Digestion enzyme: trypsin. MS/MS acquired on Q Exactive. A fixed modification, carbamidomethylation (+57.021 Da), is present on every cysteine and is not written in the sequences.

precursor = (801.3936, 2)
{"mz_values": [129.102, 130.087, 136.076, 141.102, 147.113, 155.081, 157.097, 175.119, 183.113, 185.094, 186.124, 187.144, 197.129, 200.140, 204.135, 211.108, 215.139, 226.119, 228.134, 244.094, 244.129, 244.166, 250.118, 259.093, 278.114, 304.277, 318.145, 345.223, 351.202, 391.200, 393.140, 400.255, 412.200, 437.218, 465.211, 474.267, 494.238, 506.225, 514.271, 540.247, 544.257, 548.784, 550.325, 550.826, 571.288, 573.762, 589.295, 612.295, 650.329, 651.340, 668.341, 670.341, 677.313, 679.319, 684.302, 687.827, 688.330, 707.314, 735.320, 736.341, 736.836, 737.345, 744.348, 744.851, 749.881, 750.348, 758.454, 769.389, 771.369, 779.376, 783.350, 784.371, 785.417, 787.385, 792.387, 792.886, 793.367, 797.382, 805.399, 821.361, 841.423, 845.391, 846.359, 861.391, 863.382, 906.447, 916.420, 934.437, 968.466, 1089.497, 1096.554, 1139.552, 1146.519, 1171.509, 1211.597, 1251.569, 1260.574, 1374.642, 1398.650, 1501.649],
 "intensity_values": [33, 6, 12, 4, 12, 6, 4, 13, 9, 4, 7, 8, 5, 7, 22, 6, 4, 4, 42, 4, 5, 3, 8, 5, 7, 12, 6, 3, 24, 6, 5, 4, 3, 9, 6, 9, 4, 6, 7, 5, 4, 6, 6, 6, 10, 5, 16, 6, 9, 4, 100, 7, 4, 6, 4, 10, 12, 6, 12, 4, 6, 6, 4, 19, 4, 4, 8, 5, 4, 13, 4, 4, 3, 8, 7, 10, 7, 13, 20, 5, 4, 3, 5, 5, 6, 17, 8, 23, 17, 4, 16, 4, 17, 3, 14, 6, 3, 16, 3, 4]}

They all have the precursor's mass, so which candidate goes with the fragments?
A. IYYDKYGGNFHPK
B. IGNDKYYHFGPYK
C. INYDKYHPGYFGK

C: INYDKYHPGYFGK. Match counts for b and y ions: 3 for A, 2 for B and 21 for C.

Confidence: 0.99
Fragment matches: 147.113 y1; 204.135 y2; 351.202 y3; 514.271 y4; 571.288 y5; 668.341 y6; 805.399 y7; 968.466 y8; 1096.554 y9; 548.784 y9²⁺; 1211.597 y10; 1374.642 y11; 687.827 y11²⁺; 744.851 y12²⁺; 228.134 b2; 391.200 b3; 506.225 b4; 797.382 b6; 934.437 b7; 1251.569 b10; 1398.650 b11; 129.102 y1-H2O; 130.087 y1-NH3; 186.124 y2-H2O; 679.319 y11-NH3²⁺; 736.341 y12-NH3²⁺; 211.108 b2-NH3; 779.376 b6-H2O; 916.420 b7-H2O; 200.140 a2; 769.389 a6; 906.447 a7; 792.387 prec-H2O²⁺; 792.886 prec-NH3²⁺; 155.081 int. PG; 244.129 int. DK; 250.118 int. NY-CO; 278.114 int. NY; 318.145 int. PGY; 393.140 int. NYD; 465.211 int. PGYF; 136.076 imm Y; 688.330 y11²⁺+i; 736.836 y12-NH3²⁺+i